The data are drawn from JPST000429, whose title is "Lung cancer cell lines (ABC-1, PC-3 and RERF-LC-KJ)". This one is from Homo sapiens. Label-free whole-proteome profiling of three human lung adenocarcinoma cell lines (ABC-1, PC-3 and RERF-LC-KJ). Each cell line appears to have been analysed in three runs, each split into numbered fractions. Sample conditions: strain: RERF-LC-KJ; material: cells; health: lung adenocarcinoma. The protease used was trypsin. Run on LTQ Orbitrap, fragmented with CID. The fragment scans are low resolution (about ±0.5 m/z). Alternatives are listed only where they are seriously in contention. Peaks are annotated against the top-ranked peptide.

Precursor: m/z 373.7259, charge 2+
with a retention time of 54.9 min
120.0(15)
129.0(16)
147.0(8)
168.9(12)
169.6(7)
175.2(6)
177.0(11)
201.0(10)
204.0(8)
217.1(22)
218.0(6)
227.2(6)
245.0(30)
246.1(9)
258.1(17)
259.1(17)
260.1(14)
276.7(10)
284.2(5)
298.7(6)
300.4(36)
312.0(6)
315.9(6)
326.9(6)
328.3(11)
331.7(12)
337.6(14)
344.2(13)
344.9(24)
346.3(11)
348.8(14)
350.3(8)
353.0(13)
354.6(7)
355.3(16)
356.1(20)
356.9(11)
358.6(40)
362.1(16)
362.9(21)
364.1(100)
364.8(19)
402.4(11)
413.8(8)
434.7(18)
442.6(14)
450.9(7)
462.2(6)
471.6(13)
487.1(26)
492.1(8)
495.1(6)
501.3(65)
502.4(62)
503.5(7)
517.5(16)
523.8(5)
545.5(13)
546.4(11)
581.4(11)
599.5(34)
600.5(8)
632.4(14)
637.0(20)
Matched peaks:
147.0  y1 +K
402.4  y4 +GVV
632.4  y6 +ET
344.2  b3 +LET
599.5  b6 +GVV
581.4  b6-H2O
364.1  prec-H2O++
600.5  b6 isotope
Best hit: LETGVVK at M+1, 35%; alternatively VASSGVVK, 35%; alternatively GTSVAAIK, 5%
Observed mass: 745.437 Da (M+1 peak)